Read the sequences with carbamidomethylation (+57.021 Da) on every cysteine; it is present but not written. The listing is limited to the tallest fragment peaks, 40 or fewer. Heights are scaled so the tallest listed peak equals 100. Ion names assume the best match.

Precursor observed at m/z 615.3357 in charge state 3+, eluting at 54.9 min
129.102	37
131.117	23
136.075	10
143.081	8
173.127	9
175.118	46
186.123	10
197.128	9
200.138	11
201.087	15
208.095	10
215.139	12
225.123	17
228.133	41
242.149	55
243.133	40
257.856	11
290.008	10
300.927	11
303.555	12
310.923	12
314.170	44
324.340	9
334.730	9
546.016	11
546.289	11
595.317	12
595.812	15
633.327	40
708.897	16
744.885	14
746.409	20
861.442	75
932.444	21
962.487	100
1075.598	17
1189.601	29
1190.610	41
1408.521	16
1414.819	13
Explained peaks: 546.289 (y4), 633.327 (y5 +S), 746.409 (y6 +L), 861.442 (y7 +D), 962.487 (y8 +T), 1189.601 (y10 +NI), 595.317 (y10++), 744.885 (y13++ +EAV), 242.149 (b2 +LQ), 129.102 (y1-H2O), 225.123 (b2-NH3), 197.128 (int(IT-H2O)), 200.138 (int(NI-CO)), 201.087 (int(EA)), 215.139 (int(IT)), 228.133 (int(NI)), 243.133 (int(LE)), 314.170 (int(LEA)), 1190.610 (y10 iso1)
Best hit: LQLEAVNITDLSENRK selected as M+1 (fairly high, 90%)
Modifications: none; Formula: C78H135N23O28; Share of listed intensity explained: 68%; Backbone bonds with an ion: 8 of 15; Protein match: Interleukin-1 receptor antagonist protein (IL1RN, P18510); Protein positions: 103-118; Stretches of unproven order: L1-Q2, E4-V6, N7-I8, E13-K16

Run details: Derived from Homo sapiens. Recorded for this sample: material: urine; method: MStern blot, Q Exactive, 75 min gradient, DDA. Proteins were subjected to digestion with trypsin. Fragmentation by HCD.